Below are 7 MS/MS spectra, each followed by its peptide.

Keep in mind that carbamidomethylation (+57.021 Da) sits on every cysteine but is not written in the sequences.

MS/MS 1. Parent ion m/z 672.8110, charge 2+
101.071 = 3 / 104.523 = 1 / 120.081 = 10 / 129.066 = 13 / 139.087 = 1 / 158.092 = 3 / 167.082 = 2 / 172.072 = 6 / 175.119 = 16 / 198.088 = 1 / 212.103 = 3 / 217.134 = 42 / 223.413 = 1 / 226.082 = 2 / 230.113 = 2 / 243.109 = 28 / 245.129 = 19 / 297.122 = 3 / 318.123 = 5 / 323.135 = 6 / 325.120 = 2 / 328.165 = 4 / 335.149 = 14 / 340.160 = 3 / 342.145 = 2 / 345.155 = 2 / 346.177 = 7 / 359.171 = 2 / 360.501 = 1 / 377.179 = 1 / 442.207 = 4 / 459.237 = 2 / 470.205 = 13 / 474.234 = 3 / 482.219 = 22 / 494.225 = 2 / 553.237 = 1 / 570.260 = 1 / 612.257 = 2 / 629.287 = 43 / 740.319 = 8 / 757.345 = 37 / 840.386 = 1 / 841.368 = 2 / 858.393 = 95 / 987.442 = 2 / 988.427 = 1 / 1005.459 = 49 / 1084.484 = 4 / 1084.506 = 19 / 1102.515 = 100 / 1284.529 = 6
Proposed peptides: {"AGNPFTQFFCR": 0.99}
Matched intensity: 94% | Order not shown by the fragments: A1-G2
Fragment annotation:
- a2, 101.071
- imm F, 120.081
- b2, 129.066
- y1-NH3, 158.092
- internal GN, 172.072
- y1, 175.119
- internal NP, 212.103
- internal PF-CO, 217.134
- b3-NH3, 226.082
- internal TQ, 230.113
- b3, 243.109
- internal PF, 245.129
- y2-NH3, 318.123
- b4-NH3, 323.135
- internal PFT-H2O, 328.165
- y2, 335.149
- b4, 340.160
- internal PFT, 346.177
- internal NPF, 359.171
- internal FTQ, 377.179
- b5-NH3, 470.205
- internal PFTQ, 474.234
- y3, 482.219
- y7-H2O++, 494.225
- y4-NH3, 612.257
- y4, 629.287
- y5-NH3, 740.319
- y5, 757.345
- y6-H2O, 840.386
- y6-NH3, 841.368
- y6, 858.393
- y7-H2O, 987.442
- y7-NH3, 988.427
- y7, 1005.459
- y8-H2O, 1084.506
- y8, 1102.515

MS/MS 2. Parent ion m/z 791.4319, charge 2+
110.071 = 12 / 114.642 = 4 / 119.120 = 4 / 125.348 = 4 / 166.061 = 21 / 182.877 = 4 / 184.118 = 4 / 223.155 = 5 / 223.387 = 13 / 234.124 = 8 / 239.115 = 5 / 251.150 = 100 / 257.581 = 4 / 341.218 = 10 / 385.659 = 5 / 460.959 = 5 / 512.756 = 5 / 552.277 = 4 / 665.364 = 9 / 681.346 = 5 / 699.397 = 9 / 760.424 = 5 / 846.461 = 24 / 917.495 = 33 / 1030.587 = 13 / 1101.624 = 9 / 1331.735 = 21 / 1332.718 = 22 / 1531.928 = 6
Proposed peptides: {"LHTEALAFMARPPK": 0.99}
Matched intensity: 62% | Order not shown by the fragments: L1-H2, T3-E4, M9-R11, P12-K14
Fragment annotation:
- imm H, 110.071
- a2, 223.155
- internal HT, 239.115
- b2, 251.150
- y3, 341.218
- b5, 552.277
- b6, 665.364
- y6, 699.397
- y7, 846.461
- y8, 917.495
- y9, 1030.587
- y10, 1101.624

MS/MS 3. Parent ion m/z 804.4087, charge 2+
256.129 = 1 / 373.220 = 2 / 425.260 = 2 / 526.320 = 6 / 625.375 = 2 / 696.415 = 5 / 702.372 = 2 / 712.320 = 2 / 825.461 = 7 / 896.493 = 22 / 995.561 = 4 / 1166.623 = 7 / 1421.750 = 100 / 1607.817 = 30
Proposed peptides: {"GEPGTGNVAEAVTHIR": 0.99}
Matched intensity: 96% | Order not shown by the fragments: G1-E2, P3-T5, G6-N7, V12-T13, H14-R16
Fragment annotation:
- a3, 256.129
- y3, 425.260
- y5, 625.375
- y6, 696.415
- y14-H2O++, 702.372
- b8, 712.320
- y7, 825.461
- y8, 896.493
- y9, 995.561
- y11, 1166.623
- y14, 1421.750
- p, 1607.817

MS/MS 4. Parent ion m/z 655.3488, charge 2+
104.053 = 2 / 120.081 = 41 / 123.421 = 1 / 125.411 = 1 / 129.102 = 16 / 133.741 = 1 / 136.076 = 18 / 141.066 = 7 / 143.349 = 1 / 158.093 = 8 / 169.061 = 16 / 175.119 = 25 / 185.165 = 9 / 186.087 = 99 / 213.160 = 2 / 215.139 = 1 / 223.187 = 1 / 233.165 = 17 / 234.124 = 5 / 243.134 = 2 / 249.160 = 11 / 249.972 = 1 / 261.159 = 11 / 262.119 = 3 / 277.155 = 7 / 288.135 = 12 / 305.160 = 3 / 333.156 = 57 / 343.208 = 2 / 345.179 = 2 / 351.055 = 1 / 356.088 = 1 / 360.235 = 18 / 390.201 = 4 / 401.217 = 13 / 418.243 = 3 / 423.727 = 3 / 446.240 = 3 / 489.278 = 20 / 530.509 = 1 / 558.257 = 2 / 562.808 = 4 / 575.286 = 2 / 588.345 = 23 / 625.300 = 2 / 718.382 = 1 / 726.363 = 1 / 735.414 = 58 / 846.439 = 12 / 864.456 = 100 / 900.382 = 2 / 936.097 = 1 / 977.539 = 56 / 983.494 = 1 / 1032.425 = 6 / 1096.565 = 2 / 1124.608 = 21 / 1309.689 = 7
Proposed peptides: {"ANFLEFVEGKR": 0.99}
Matched intensity: 84% | Order not shown by the fragments: A1-N2, G9-K10
Fragment annotation:
- imm F, 120.081
- a2, 158.093
- b2-NH3, 169.061
- y1, 175.119
- b2, 186.087
- internal LE-CO, 215.139
- internal FL-CO, 233.165
- internal NF-CO, 234.124
- internal LE, 243.134
- internal FL, 261.159
- internal NF, 262.119
- a3, 305.160
- b3, 333.156
- y3-NH3, 343.208
- y3, 360.235
- internal FLE, 390.201
- a4, 418.243
- y7-H2O++, 423.727
- b4, 446.240
- y4, 489.278
- b5-NH3, 558.257
- y9++, 562.808
- b5, 575.286
- y5, 588.345
- y6-NH3, 718.382
- y6, 735.414
- y7-H2O, 846.439
- y7, 864.456
- y8, 977.539
- y9, 1124.608
- p, 1309.689

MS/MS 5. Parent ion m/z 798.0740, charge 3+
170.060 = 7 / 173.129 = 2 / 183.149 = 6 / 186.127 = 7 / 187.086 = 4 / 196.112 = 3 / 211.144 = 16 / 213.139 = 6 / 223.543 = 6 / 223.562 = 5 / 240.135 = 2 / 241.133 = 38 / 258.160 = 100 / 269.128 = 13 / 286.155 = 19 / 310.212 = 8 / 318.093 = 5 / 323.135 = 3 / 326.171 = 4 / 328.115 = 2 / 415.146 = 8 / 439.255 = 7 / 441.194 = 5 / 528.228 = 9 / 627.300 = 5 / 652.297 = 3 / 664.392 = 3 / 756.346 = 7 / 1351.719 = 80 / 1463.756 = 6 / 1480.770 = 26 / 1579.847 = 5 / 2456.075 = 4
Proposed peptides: {"WVSDDPLVEPNYAEIKEFLK": 0.90}
Matched intensity: 69% | Order not shown by the fragments: W1-V2, S3-L7, P10-I15, K16-K20
Fragment annotation:
- internal PL-CO, 183.149
- internal PL, 211.144
- a2, 258.160
- b2, 286.155
- internal PLV, 310.212
- internal SDD, 318.093
- internal DPL, 326.171
- internal DDP, 328.115
- internal SDDP, 415.146
- internal PLVE, 439.255
- y5, 664.392
- y11, 1351.719
- y12-NH3, 1463.756
- y12, 1480.770
- y13, 1579.847

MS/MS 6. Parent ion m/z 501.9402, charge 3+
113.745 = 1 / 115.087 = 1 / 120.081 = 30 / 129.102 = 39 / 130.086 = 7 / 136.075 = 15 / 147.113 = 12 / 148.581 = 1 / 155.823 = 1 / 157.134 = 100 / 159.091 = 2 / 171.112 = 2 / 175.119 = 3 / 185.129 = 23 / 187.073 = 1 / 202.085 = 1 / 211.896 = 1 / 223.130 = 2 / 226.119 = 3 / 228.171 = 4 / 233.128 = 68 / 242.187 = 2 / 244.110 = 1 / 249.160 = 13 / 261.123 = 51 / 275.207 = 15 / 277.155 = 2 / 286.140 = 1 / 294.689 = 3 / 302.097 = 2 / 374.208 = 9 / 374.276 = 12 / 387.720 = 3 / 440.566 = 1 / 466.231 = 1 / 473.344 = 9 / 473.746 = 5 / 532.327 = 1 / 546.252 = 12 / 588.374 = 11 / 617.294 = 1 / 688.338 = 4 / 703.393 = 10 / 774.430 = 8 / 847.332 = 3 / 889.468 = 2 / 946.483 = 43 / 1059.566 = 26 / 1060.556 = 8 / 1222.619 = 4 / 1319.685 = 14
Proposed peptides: {"ALPYLGDADDVVKK": 0.99}
Matched intensity: 89% | Order not shown by the fragments: A1-L2
Fragment annotation:
- y1-H2O, 129.102
- y1-NH3, 130.086
- imm Y, 136.075
- y1, 147.113
- a2, 157.134
- internal LG, 171.112
- b2, 185.129
- internal DA, 187.073
- internal VK, 228.171
- internal PY-CO, 233.128
- internal YL-CO, 249.160
- internal PY, 261.123
- y2, 275.207
- internal YL, 277.155
- internal LGD, 286.140
- y5++, 294.689
- internal DAD, 302.097
- internal LPY, 374.208
- y3, 374.276
- y7++, 387.720
- y12+++, 440.566
- y4, 473.344
- y9++, 473.746
- internal PYLGD, 546.252
- y5, 588.374
- internal PYLGDA, 617.294
- y6, 703.393
- y7, 774.430
- y8, 889.468
- y9, 946.483
- y10, 1059.566
- y11, 1222.619
- y12, 1319.685

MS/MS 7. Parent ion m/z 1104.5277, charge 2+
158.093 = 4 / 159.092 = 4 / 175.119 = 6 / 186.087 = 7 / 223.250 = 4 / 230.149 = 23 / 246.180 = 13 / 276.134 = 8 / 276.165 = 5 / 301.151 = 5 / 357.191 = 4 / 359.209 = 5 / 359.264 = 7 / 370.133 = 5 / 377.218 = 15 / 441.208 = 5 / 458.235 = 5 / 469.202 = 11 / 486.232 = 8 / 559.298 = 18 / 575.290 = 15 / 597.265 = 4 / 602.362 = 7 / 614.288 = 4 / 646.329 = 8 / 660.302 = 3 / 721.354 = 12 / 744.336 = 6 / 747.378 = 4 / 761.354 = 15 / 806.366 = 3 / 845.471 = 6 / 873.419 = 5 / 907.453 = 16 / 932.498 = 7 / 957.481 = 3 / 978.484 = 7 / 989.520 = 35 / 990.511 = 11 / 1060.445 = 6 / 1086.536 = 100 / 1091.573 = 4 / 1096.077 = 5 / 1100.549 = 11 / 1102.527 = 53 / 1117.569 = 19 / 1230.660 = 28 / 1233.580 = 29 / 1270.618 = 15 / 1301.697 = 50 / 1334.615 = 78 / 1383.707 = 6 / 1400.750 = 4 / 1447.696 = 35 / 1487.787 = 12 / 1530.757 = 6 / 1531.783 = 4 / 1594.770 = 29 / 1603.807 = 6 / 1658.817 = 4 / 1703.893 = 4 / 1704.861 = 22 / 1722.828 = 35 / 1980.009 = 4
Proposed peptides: {"NASGGVQFITM[Oxidation]PNQTSPWTR": 0.99}
Matched intensity: 52% | Order not shown by the fragments: N1-A2, S3-V6, P12-Q14, P17-W18
Fragment annotation:
- a2, 158.093
- imm W, 159.092
- y1, 175.119
- b2, 186.087
- internal QF, 276.134
- y2, 276.165
- internal SGGV, 301.151
- b5-NH3, 370.133
- internal PNQT, 441.208
- a6, 458.235
- b6-NH3, 469.202
- b6, 486.232
- y4, 559.298
- b7-NH3, 597.265
- b7, 614.288
- y5, 646.329
- b8-NH3, 744.336
- y6, 747.378
- b8, 761.354
- b10-H2O, 957.481
- y9, 1086.536
- y10, 1233.580
- y11-CH4SO, 1270.618
- y11, 1334.615
- y12-CH4SO, 1383.707
- y12, 1447.696
- y13, 1594.770
- y14-CH4SO, 1658.817
- y14, 1722.828

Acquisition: Sample source (organism): Nitrososphaera viennensis EN76. The digest was prepared with trypsin. These spectra were measured on Q Exactive Plus. Note that fragments of known charge are reported as if singly charged.